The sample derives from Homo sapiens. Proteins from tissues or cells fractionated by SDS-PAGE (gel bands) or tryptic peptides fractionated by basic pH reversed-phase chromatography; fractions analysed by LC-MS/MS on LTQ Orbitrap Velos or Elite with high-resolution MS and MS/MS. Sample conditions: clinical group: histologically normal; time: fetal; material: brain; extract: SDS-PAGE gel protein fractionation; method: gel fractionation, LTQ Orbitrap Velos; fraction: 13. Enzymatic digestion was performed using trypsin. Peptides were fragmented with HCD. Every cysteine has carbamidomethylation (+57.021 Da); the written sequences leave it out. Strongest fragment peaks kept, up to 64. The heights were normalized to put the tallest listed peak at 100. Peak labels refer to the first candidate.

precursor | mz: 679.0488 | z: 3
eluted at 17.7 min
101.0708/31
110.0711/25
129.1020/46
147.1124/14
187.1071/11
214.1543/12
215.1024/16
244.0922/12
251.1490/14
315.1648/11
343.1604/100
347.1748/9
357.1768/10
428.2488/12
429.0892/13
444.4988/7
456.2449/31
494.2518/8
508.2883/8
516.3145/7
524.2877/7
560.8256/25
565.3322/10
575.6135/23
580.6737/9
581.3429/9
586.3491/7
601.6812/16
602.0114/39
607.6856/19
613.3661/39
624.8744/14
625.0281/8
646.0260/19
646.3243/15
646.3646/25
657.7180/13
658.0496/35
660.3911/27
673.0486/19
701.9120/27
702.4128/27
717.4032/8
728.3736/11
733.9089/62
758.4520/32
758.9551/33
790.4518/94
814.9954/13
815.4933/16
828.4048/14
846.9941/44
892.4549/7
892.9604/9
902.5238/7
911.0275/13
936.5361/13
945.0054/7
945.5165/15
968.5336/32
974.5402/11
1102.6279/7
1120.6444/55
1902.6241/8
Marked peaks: 147.1124 = y1 +K, 516.3145 = y5, 613.3661 = y6 +P, 1120.6444 = y12, 560.8256 = y12^2+, 624.8744 = y13^2+ +K, 660.3911 = y14^2+ +A, 733.9089 = y15^2+ +M[Oxidation], 790.4518 = y16^2+ +I, 846.9941 = y17^2+ +I, 911.0275 = y18^2+ +Q, 607.6856 = y18^3+, 968.5336 = y19^2+ +D, 646.0260 = y19^3+, 215.1024 = b2 +VD, 343.1604 = b3 +Q, 456.2449 = b4 +I, 129.1020 = y1-18, 1102.6279 = y12-18, 701.9120 = y15-64^2+, 758.4520 = y16-64^2+, 814.9954 = y17-64^2+, 936.5361 = y19-64^2+, 187.1071 = a2, 315.1648 = a3, 428.2488 = a4, 657.7180 = precursor-64^3+, 673.0486 = precursor-18^3+, 244.0922 = DQ internal, 347.1748 = M[Oxidation]AK internal, 357.1768 = DQI internal, 508.2883 = PAGGPK internal, 101.0708 = imm(Q), 646.3646 = y19^3+ M+1, 702.4128 = y15-64^2+ M+1, 758.9551 = y16-64^2+ M+1, 815.4933 = y17-64^2+ M+1
Leading candidate: VDQIIM[Oxidation]AKPAGGPKPPSGKK
Confidence: very high, 99%
Mods: oxidation on M6 | Elemental formula: C90H155N25O26S | Precursor mass error: -2.5 ppm | Share of listed intensity explained: 73% | Cleavages seen: 11 of 19 | Protein: T-complex protein 1 subunit theta (CCT8, P50990) | Location: 521-540 | Taxon: Homo sapiens | Measured neutral mass: 2034.125 Da | Order not fixed by the main ion series: P9-K14, P16-K19